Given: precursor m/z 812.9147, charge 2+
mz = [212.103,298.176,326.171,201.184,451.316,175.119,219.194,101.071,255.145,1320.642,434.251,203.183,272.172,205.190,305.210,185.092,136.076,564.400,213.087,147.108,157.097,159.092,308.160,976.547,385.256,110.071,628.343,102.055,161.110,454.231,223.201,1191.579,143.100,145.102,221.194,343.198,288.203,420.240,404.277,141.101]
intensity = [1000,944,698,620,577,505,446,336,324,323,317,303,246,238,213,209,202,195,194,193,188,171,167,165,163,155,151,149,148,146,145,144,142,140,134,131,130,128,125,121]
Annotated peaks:
y1 +R: 175.119
y2 +P: 272.172
y3 +L: 385.256
y5 +NE: 628.343
y9: 1191.579
b1 +[iTRAQ8plex]-E: 434.251
y2-NH3: 255.145
immonium E: 102.055
immonium W: 159.092
tag ion: 305.210
Leading candidate: [iTRAQ8plex]-ETWFQ[Deamidated]NELPR, probability 95%
PTMs: an iTRAQ 8-plex tag on the N-terminus and deamidation on Q5 | Share of listed intensity explained: 22% | Backbone bonds with an ion: 5 of 9 | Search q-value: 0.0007 | Taxon: Phaeodactylum tricornutum | Neutral mass: 1623.815 Da

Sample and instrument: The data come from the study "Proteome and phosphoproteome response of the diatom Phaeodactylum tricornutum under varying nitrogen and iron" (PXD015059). The sample analysed here came from Phaeodactylum tricornutum. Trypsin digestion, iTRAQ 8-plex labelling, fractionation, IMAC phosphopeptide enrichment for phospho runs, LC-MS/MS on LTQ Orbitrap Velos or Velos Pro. Experimental condition: material: cells. The sample was digested using trypsin. The peptides were measured on LTQ Orbitrap Velos.